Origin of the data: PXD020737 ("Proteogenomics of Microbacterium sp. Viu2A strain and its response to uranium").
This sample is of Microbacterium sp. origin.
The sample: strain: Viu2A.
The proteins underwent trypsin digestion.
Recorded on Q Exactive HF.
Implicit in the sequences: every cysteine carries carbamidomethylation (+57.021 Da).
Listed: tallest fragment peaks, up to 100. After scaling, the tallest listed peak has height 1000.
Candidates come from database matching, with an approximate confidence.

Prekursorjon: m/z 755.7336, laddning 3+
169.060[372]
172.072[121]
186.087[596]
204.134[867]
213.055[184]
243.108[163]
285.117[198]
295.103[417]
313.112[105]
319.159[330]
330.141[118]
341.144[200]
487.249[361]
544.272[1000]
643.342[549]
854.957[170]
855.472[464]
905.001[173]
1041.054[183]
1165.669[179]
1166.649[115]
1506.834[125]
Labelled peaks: b2-NH3 (169.060), int(NG) (172.072), b2 (186.087), y2 (204.134), b3 (243.108), b4-NH3 (313.112), y3 (319.159), b4 (330.141), int(GPAD) (341.144), y5 (487.249), y6 (544.272), y7 (643.342), y17²⁺ (854.957)
Shortlist:
  ANGSQVTVGVRPEDIVVGPADGK | 90%
Mass error: +1.3 ppm; Explained intensity: 71%; Backbone bonds with an ion: 9 of 22; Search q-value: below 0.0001; Precursor neutral mass: 2264.179 Da; Residues the ladder does not order: A1-N2, Q5-V6, T7-V16, P19-A20, G22-K23